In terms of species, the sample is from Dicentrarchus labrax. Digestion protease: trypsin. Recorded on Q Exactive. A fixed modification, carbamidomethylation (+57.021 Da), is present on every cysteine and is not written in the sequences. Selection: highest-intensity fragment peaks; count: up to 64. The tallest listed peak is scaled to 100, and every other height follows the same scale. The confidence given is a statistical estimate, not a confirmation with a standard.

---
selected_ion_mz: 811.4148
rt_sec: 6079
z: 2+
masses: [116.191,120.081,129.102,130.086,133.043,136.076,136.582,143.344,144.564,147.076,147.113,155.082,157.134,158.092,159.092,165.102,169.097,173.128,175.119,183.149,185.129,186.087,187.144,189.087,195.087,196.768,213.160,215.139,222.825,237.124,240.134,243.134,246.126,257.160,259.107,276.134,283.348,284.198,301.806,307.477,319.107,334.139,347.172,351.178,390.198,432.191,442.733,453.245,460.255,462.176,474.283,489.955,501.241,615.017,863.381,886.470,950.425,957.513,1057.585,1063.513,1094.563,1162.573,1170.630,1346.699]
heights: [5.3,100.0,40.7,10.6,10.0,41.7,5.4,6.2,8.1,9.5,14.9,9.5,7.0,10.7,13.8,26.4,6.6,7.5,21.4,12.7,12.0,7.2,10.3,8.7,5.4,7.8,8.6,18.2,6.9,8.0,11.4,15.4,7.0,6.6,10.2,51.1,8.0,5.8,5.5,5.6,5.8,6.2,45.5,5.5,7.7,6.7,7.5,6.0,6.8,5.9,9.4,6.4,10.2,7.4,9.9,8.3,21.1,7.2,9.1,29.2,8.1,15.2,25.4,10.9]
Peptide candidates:
* FQALVISCALEDQK (confidence 99%)
Mods: only the fixed ones
Monoisotopic mass: 1620.8181 Da
Mass error: -1.9 ppm
Intensity explained: 46%
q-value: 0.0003
Source protein: BCL2 associated athanogene 2 (bag2, A0A8P4KH66)
Position in protein: 158-171
Taxon: Dicentrarchus labrax
Fragment annotation:
* 120.081 = immonium F
* 129.102 = y1-H2O
* 130.086 = y1-NH3
* 133.043 = immonium C(cam)
* 147.113 = y1
* 257.160 = y2-H2O
* 259.107 = b2-NH3
* 276.134 = b2
* 284.198 = internal ALV
* 319.107 = internal SCA
* 347.172 = b3
* 390.198 = y3
* 432.191 = internal ISCA
* 460.255 = b4
* 950.425 = y8
* 1063.513 = y9
* 1162.573 = y10
* 1346.699 = y12